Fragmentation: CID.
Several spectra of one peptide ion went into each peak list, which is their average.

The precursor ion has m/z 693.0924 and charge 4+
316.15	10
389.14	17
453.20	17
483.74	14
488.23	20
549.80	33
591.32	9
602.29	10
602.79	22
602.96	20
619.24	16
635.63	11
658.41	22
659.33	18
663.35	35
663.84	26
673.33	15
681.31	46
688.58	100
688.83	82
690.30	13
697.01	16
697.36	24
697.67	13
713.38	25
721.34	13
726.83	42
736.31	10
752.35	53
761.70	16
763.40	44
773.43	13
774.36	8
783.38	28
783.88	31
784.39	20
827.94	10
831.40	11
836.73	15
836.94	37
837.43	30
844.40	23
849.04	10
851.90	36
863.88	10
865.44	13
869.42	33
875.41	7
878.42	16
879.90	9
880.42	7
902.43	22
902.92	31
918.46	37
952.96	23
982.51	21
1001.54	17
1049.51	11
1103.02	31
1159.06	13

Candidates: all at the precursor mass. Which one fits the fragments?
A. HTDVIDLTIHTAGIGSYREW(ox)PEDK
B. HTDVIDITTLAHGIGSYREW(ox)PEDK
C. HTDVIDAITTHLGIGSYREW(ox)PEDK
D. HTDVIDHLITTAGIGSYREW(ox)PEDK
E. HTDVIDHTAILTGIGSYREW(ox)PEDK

The peptide is HTDVIDAITTHLGIGSYREW(ox)PEDK (C). Counting the matched b and y ions gives 10 for A, 10 for B, 20 for C, 10 for D and 10 for E.

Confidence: secure, 99%
Fragment ions:
488.23 → y4
690.30 → y5
726.83 → y12²⁺
783.38 → y13²⁺
851.90 → y14²⁺
902.43 → y15²⁺
952.96 → y16²⁺
635.63 → y16³⁺
673.33 → y17³⁺
697.01 → y18³⁺
1159.06 → y20²⁺
844.40 → y22³⁺
453.20 → b4
681.31 → b6
752.35 → b7
865.44 → b8
483.74 → b9²⁺
602.79 → b11²⁺
659.33 → b12²⁺
836.73 → b22³⁺
774.36 → y13-H2O²⁺
1049.51 → b10-H2O
837.43 → a8
688.58 → parent-H2O⁴⁺
688.83 → parent-NH3⁴⁺
316.15 → int(TDV)
783.88 → y13²⁺+i
784.39 → y13²⁺+2i
902.92 → y15²⁺+i